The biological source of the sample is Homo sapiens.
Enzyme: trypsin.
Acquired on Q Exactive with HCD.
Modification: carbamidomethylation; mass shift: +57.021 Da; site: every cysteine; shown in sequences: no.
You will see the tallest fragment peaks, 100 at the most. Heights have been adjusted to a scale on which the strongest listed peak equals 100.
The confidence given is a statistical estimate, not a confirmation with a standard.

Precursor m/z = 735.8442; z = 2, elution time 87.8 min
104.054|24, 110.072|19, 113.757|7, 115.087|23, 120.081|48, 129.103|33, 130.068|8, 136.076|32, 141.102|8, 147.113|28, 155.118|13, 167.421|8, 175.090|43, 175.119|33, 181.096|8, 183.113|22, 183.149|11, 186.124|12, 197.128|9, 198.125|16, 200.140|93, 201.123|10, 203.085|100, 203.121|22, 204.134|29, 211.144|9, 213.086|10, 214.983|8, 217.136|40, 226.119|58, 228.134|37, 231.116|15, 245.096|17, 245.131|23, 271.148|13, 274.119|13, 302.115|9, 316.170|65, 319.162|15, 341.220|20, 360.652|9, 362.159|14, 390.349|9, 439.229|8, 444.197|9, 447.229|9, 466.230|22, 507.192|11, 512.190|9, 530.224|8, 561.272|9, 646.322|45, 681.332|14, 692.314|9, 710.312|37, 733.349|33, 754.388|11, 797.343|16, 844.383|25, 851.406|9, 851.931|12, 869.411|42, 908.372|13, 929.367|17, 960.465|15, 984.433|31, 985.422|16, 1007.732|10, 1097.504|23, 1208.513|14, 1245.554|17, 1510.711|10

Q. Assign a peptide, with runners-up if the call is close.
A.
1) MAIMVQSPM[+15.9949]FDGK | 0.99

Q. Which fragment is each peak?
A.
147.113: y1
204.134: y2
319.162: y3
466.230: y4
710.312: y6
797.343: y7
203.085: b2
316.170: b3
129.103: y1-H2O
186.124: y2-H2O
646.322: y6-CH4SO
692.314: y6-H2O
733.349: y7-CH4SO
908.372: y8-NH3
175.090: a2
507.192: int(PM[+15.9949]FD)
104.054: imm M
120.081: imm F

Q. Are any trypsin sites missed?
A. Missed sites: 0.